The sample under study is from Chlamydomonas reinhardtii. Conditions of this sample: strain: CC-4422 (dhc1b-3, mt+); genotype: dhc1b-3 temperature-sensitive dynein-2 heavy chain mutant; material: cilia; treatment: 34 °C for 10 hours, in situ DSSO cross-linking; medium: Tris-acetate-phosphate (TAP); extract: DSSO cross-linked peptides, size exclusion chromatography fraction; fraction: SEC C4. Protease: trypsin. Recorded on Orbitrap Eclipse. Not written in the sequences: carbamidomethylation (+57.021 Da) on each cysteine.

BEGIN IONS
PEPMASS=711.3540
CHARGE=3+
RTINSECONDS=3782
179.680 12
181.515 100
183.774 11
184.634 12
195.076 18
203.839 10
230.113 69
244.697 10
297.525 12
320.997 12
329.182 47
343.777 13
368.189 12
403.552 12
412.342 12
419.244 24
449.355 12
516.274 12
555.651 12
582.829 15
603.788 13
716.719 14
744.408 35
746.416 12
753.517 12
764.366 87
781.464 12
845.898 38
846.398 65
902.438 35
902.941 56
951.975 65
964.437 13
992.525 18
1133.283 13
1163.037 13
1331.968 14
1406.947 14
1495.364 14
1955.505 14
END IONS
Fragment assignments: b2+ at 230.11 | b3+ at 329.18 | y3+ at 419.24 | y6+ at 744.41 | y13++ at 764.37 | y14++ at 845.90 | y14++ isotope at 846.40 | y15++ at 902.44 | y15++ isotope at 902.94 | y16++ at 951.98 | y8+ at 992.53
Rank 1: TQVLYPEGHDTFPIDMLR (0.90)
Modified residues: none; Elemental formula: C96H146N24O29S; Calculated mass: 2131.0408 Da; Precursor error: -0.3 ppm; Bonds covered: 7 of 17; Species: Chlamydomonas reinhardtii; Observed mass: 2131.040 Da